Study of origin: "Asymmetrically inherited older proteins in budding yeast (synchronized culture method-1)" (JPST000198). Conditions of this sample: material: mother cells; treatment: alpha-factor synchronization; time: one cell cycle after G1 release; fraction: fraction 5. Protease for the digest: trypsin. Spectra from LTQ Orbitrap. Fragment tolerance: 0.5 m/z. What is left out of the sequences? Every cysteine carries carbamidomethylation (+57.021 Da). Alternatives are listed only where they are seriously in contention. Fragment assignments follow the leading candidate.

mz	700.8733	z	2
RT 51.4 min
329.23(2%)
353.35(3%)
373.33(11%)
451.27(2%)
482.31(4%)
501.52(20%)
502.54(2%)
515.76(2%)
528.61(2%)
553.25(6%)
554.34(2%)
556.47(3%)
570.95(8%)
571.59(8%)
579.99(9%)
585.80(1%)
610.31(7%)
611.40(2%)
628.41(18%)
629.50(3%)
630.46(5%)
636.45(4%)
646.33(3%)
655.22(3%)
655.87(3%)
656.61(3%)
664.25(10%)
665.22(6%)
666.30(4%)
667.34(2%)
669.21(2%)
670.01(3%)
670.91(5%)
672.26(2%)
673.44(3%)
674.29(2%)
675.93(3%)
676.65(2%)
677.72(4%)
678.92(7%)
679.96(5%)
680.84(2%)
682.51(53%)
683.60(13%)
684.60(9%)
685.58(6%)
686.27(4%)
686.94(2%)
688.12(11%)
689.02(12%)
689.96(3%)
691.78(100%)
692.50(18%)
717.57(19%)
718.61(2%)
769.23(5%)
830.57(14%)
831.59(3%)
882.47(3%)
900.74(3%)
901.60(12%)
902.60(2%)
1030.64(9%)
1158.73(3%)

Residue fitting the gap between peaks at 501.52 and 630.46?
Measured gap 128.94 versus residue mass 129.04: a match to glutamate (E).

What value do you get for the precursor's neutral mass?
1399.732 Da, which is the difference m/z − 1.00728 multiplied by 2.

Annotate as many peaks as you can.
y3 373.33 | y4 501.52 | y5 630.46 | y6 717.57 | y7 830.57 | y8 901.60 | y9 1030.64 | y10 1158.73 | y10++ 579.99 | y11++ 636.45 | y10-H2O++ 570.95 | b3-H2O 353.35 | b4-H2O 482.31 | b8-H2O 882.47 | precursor-H2O++ 691.78 | y4 M+1 502.54 | y6 M+1 718.61 | y7 M+1 831.59 | y8 M+1 902.60

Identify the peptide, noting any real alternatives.
EIQEALSEKPTR
Probability: 99%

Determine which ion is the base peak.
What appears at m/z 691.78 is precursor-H2O++, namely the whole peptide after loss of water.

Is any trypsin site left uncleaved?
Zero.

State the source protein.
DNA-directed RNA polymerase III subunit RPC4 (RPC53, P25441), residues 218 to 229.

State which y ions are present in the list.
y3, y4, y5, y6, y7, y8, y9, y10 and y11.